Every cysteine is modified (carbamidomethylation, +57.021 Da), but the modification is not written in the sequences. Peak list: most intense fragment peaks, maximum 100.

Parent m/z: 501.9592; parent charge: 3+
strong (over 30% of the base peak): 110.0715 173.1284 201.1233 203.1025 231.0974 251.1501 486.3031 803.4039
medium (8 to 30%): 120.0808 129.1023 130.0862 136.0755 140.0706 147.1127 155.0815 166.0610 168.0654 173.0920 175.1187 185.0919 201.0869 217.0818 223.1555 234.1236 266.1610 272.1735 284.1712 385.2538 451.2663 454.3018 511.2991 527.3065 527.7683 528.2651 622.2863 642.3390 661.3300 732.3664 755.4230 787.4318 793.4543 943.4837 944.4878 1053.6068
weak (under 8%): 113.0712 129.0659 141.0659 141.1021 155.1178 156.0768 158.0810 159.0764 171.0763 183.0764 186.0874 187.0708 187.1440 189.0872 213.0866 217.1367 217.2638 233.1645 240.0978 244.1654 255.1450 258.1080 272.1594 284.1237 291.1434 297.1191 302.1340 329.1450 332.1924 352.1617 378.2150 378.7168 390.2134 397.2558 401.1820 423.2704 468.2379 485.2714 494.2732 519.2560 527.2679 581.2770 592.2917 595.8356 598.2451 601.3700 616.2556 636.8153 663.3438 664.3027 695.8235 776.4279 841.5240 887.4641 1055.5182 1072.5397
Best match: SILHPDLK(gg)TIPR [0.99]
Error: -0.8 ppm
Bonds covered: 9 of 11
Observed mass: 1502.856 Da
Peak annotations:
ion	m/z
imm(H)	110.0715
a_2+	173.1284
y_1+	175.1187
b_2+	201.1233
y_2-NH3+	255.1450
y_2+	272.1735
y_3+	385.2538
a_4+	423.2704
b_4+	451.2663
y_4+	486.3031
y_8++	527.3065
y_9++	595.8356
b_6+	663.3438
b_7+	776.4279
y_6+	841.5240
y_8+	1053.6068
Apparently also in the isolation window: TEAEQGMLMNLHK, 3+, precursor 501.24. Ions: y_1+ 147.1127, b_2+ 231.0974, y_2+ 284.1712, b_3+ 302.1340, y_3+ 397.2558, y_4+ 511.2991, b_6+ 616.2556, y_5+ 642.3390, y_6+ 755.4230, y_8+ 943.4837

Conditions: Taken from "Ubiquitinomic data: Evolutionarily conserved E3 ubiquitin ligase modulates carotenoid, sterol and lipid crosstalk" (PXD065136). Origin (species): Phaffia rhodozyma. Recorded for this sample: strain: CBS 6938; material: cells; time: 12 h culture; extract: K-ε-GG ubiquitin remnant peptide enrichment. Peptides were produced with trypsin as the protease. The instrument in this experiment was Q Exactive HF-X; ions were fragmented by HCD.